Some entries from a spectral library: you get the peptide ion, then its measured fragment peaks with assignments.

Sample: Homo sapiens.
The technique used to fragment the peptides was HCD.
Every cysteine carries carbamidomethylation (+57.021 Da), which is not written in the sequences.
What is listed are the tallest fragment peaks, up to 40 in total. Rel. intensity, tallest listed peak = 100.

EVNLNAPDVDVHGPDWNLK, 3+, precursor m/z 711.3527
120.080 : 57
129.102 : 20 <y1-H2O+>
130.086 : 12 <y1-NH3+>
136.075 : 37
143.118 : 15
147.113 : 19 <y1+>
158.092 : 14
183.114 : 61
200.139 : 41 <int NL-CO>
201.123 : 76 <a2+>
211.108 : 37 <b2-H2O+>
213.086 : 12 <int PD>
228.134 : 47 <int NL>
229.118 : 17 <b2+>
260.196 : 17 <y2+>
297.157 : 14
312.156 : 14 <int PDV>
325.151 : 75 <b3-H2O+>
343.162 : 41 <b3+>
410.240 : 13
419.238 : 15
427.182 : 47 <int PDVD>
560.319 : 14 <y4+>
590.794 : 12 <y10++>
631.319 : 16 <y11-H2O++>
673.371 : 21
746.364 : 50 <y13++>
746.876 : 16
759.402 : 19
760.392 : 21
772.394 : 19 <y6+>
829.418 : 100 <y7+>
833.424 : 12
873.480 : 33
874.458 : 17
966.478 : 71 <y8+>
1065.544 : 14 <y9+>
1145.561 : 34
1491.685 : 13
1492.719 : 21
Estimated confidence: 99%